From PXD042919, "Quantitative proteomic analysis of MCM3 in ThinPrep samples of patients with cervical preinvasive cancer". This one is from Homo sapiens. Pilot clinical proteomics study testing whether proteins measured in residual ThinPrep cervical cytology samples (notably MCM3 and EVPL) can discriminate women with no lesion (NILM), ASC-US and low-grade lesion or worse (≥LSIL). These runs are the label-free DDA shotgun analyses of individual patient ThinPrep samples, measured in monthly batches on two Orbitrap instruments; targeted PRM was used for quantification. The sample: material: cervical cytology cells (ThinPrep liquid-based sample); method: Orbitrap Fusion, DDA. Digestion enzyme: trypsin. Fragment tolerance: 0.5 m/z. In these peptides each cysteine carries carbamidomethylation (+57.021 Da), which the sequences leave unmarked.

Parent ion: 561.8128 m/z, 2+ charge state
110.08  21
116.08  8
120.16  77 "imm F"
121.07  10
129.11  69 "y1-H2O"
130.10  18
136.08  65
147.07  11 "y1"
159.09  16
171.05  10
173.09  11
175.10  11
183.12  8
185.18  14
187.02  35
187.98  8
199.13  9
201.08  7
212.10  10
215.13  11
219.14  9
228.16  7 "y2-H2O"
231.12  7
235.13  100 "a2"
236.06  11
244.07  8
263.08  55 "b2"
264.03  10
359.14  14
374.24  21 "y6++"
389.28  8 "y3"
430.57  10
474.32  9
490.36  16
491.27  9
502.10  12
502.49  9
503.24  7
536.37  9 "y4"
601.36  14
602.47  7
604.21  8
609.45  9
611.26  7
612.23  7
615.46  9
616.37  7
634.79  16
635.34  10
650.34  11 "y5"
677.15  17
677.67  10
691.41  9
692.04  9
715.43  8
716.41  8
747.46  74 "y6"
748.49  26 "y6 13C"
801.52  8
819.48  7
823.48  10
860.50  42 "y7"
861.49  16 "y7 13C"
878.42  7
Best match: YVLPNFE[+14.0157]VK, probability 90%
Formula: C55H83N11O14
Calculated mass: 1121.6121 Da
Mass error: -0.9 ppm
Share of listed intensity explained: 47%
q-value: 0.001
Measured neutral mass: 1121.611 Da